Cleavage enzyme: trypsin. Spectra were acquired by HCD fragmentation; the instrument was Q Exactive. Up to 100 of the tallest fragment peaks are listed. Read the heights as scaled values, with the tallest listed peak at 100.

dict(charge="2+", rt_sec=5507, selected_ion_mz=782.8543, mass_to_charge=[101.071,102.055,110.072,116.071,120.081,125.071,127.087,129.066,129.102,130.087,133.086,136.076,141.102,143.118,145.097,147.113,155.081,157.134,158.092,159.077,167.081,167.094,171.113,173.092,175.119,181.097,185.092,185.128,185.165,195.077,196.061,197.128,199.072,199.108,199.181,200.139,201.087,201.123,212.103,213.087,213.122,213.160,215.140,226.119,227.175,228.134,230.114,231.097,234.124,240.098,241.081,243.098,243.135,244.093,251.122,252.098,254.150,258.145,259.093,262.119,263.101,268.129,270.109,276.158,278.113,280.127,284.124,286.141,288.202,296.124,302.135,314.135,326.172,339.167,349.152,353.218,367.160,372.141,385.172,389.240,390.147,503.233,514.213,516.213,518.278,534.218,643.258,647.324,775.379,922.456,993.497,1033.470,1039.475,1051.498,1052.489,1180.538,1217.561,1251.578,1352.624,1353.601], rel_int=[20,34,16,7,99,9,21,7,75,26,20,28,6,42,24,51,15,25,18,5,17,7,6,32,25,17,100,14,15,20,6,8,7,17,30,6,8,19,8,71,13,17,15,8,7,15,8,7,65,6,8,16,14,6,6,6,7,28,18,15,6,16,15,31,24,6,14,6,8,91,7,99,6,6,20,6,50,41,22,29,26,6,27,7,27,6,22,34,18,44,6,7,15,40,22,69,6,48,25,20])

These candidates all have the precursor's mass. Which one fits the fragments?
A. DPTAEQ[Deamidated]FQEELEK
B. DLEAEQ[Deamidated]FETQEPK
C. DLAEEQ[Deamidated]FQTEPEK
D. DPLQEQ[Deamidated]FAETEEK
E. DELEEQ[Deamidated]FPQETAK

DPTAEQ[Deamidated]FQEELEK, choice A.

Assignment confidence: near certain, 99%
What each peak is: immonium Q = 101.071, immonium E = 102.055, immonium F = 120.081, y1-H2O = 129.102, y1-NH3 = 130.087, internal TA-CO = 145.097, y1 = 147.113, internal TA-H2O = 155.081, internal PT-CO = 171.113, internal TA = 173.092, internal PT-H2O = 181.097, a2 = 185.092, b2-H2O = 195.077, internal PT = 199.108, internal AE = 201.087, b2 = 213.087, internal EL-CO = 215.140, internal EQ[Deamidated]-CO = 231.097, internal EQ[Deamidated]-H2O = 241.081, internal EL = 243.135, y2-H2O = 258.145, internal EQ[Deamidated] = 259.093, y2 = 276.158, internal TAE-H2O = 284.124, a3 = 286.141, b3-H2O = 296.124, internal TAE = 302.135, b3 = 314.135, b4-H2O = 367.160, b4 = 385.172, y3 = 389.240, b5 = 514.213, y4 = 518.278, internal EQ[Deamidated]FQ = 534.218, b6 = 643.258, y5 = 647.324, y6 = 775.379, y7 = 922.456, y8 = 1051.498, y9 = 1180.538, y10 = 1251.578, y11 = 1352.624